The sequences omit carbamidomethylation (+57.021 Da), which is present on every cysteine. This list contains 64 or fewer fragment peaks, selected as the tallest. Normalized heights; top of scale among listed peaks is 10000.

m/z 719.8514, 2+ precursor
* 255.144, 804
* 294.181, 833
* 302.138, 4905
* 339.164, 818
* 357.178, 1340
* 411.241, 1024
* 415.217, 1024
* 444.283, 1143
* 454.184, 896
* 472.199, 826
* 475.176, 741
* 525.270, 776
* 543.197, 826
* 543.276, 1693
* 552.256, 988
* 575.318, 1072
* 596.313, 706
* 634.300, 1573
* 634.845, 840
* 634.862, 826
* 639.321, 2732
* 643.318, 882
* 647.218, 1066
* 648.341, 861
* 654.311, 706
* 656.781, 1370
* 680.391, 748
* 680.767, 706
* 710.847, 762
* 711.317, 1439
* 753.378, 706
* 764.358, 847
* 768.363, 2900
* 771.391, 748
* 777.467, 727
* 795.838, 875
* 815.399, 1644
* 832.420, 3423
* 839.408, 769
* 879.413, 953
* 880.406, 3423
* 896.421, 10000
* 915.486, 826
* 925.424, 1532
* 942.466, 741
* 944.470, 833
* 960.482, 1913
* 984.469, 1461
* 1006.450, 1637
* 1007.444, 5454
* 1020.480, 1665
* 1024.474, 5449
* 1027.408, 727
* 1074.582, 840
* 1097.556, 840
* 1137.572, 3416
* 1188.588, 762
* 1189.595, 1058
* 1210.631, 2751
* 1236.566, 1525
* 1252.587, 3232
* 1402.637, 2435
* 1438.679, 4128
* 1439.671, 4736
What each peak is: 639.321 [y5]; 768.363 [y6 +E]; 896.421 [y7 +Q]; 1024.474 [y8 +Q]; 1137.572 [y9 +L]; 1252.587 [y10 +D]; 302.138 [b3 +SVD]; 415.217 [b4 +L]; 543.276 [b5 +Q]; 575.318 [y5-CH4SO]; 832.420 [y7-CH4SO]; 960.482 [y8-CH4SO]; 1006.450 [y8-H2O]; 1007.444 [y8-NH3]; 1188.588 [y10-CH4SO]; 525.270 [b5-H2O]; 654.311 [b6-NH3]; 710.847 [precursor-H2O^2]; 357.178 [int DLQ]; 1189.595 [y10-CH4SO+i]
Assignment: SVDLQQEM[Oxidation]MTLK
Reliability: tentative
Runners-up: SVDLQQEMM[Oxidation]TLK (tentative)

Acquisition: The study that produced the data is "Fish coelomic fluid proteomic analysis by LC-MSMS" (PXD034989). Enzymatic digestion was performed using trypsin. Measurements were performed with timsTOF Pro as the instrument.